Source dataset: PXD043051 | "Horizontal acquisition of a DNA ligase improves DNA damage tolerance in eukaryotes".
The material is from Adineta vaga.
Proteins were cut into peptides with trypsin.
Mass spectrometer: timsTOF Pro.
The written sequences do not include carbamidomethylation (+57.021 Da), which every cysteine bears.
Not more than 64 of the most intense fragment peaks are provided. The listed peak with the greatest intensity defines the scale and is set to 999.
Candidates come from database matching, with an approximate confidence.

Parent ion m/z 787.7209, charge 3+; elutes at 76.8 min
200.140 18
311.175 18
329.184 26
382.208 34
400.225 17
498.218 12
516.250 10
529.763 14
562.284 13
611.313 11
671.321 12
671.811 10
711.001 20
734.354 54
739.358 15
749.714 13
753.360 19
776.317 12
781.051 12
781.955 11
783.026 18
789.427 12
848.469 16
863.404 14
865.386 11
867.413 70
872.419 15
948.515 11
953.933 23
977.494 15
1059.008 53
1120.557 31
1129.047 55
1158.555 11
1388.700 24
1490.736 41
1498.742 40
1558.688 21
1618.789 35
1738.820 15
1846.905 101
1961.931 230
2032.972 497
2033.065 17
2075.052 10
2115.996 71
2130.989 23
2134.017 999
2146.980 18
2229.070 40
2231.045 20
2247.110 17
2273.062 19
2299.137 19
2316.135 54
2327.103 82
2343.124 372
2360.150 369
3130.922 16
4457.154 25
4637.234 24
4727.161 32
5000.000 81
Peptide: NLTADLDQTREQLEEELESK
Match confidence: 0.99
Theoretical neutral mass: 2360.1343 Da
Intensity explained: 60%
Bond coverage: 10 of 19
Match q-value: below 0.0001
Order not shown by the fragments: T9-L13, E15-K20
Identified fragments: 734.354: y6, 863.404: y7, 1490.736: y12, 1618.789: y13, 867.413: y14++, 1846.905: y15, 1961.931: y16, 2032.972: y17, 2134.017: y18, 2247.110: y19, 329.184: b3, 400.225: b4, 1498.742: b13, 2115.996: y18-H2O, 1059.008: y18-NH3++, 2229.070: y19-H2O, 311.175: b3-H2O, 382.208: b4-H2O, 498.218: b5-NH3, 611.313: b6-NH3, 1738.820: b15-H2O, 200.140: a2